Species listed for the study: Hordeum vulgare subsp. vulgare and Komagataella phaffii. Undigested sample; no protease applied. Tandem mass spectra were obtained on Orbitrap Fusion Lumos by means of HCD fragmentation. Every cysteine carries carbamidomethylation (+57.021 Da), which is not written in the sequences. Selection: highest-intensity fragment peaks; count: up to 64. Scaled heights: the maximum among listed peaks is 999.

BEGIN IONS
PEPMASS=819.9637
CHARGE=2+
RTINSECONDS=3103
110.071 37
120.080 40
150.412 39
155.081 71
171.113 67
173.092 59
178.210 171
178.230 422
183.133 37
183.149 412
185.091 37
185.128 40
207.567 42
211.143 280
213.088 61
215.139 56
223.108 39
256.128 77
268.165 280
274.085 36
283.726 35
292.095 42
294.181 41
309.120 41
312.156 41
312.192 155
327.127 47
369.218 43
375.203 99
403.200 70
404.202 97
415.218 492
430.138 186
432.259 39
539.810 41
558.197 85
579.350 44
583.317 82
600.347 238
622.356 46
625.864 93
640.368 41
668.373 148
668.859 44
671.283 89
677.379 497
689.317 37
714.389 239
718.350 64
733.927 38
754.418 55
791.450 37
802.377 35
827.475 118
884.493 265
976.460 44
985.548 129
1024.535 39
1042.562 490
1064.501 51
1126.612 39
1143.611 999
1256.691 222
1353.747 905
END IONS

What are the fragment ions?
432.26 = y4; 600.35 = y6 +PA; 714.39 = y7 +N; 827.48 = y8 +I; 884.49 = y9 +G; 985.55 = y10 +T; 1042.56 = y11 +G; 1143.61 = y12 +T; 1256.69 = y13 +I; 1353.75 = y14 +P; 677.38 = y14^2; 733.93 = y15^2 +I; 173.09 = b2 +AT; 171.11 = y2-18; 583.32 = y6-17; 668.37 = y14-18^2; 668.86 = y14-17^2; 155.08 = b2-18; 268.17 = b3-18; 579.35 = b6-18; 183.15 = int. IP-28; 211.14 = int. IP; 215.14 = int. TI; 294.18 = int. TIP-18; 312.19 = int. TIP

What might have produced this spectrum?
* ATIPITGTGINPARSLG, 99%

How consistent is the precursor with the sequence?
Error +1.7 ppm vs. calculated m/z 819.9623.